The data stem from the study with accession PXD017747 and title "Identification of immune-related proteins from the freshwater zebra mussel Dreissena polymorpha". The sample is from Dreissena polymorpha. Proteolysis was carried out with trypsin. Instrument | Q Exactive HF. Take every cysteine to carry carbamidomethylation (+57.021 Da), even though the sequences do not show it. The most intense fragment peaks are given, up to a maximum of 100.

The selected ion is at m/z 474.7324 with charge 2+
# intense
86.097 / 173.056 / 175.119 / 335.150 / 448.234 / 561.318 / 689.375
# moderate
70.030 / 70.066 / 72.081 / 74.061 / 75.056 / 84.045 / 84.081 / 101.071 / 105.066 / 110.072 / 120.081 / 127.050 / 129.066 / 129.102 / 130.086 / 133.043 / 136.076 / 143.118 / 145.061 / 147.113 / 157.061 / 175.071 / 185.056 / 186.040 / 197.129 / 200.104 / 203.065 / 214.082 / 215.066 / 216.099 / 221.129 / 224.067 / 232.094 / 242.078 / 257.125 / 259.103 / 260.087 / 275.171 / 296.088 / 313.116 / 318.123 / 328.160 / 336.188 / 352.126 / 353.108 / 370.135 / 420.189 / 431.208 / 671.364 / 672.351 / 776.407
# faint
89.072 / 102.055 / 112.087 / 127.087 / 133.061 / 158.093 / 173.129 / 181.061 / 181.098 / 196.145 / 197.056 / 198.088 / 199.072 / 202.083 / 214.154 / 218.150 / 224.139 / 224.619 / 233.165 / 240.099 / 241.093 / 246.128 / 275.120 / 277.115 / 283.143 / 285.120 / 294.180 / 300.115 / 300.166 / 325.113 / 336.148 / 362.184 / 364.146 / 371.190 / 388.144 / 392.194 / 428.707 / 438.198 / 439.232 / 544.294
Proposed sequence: GN(deam)SQLLCR
ID confidence: almost certain
PTMs: deamidation on N2
Chemical formula: C37H65N13O14S
Precursor error: +0.8 ppm
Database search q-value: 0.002
Peak identities:
448.234 → y3
561.318 → y4
335.150 → y2
689.375 → y5
86.097 → imm. L/I
175.119 → y1
173.056 → b2
672.351 → y5-NH3
776.407 → y6
318.123 → y2-NH3
101.071 → imm. Q
216.099 → SQ internal
260.087 → b3
242.078 → b3-H2O
185.056 → N(deam)S-H2O internal
133.043 → imm. C(cam)
84.045 → imm. Q-NH3
175.071 → N(deam)S-CO internal
431.208 → y3-NH3
145.061 → a2
232.094 → a3
203.065 → N(deam)S internal
370.135 → b4-H2O
198.088 → SQ-H2O internal
112.087 → imm. R-NH3
158.093 → y1-NH3
544.294 → y4-NH3
388.144 → b4